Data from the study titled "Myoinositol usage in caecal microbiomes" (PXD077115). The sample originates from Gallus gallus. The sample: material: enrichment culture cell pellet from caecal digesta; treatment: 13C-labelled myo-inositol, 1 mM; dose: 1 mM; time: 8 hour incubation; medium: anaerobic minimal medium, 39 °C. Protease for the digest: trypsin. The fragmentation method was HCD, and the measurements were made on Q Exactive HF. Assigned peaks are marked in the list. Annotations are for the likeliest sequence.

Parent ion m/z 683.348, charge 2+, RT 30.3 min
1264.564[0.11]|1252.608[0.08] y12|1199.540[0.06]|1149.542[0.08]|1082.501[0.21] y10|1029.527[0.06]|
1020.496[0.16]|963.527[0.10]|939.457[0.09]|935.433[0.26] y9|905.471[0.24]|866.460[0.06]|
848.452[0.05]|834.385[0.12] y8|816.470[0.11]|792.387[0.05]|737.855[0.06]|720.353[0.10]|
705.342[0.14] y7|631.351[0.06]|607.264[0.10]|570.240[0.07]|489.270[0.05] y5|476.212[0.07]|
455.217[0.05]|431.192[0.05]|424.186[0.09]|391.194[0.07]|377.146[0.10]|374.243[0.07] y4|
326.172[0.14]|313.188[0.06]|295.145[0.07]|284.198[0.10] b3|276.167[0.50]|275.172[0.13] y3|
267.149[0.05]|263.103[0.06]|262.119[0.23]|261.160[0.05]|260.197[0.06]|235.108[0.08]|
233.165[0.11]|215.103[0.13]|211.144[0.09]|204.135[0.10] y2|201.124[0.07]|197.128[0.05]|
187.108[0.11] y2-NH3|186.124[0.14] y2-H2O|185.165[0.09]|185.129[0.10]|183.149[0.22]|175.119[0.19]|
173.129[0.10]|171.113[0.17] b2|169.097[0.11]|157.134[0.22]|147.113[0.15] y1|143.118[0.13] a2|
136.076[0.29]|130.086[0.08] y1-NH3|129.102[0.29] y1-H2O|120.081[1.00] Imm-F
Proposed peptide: IGIFTESEDVAGK - 0.99
Mods: none | Monoisotopic mass: 1364.6824 Da | Share of listed intensity explained: 40% | Cleavages seen: 11 of 12 | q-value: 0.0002 | From protein: Sarcoplasmic/endoplasmic reticulum calcium ATPase 3 (ATP2A3, Q9YGL9) | Residues: 639-651 | Taxon: Gallus gallus | Order not fixed by the main ion series: S7-E8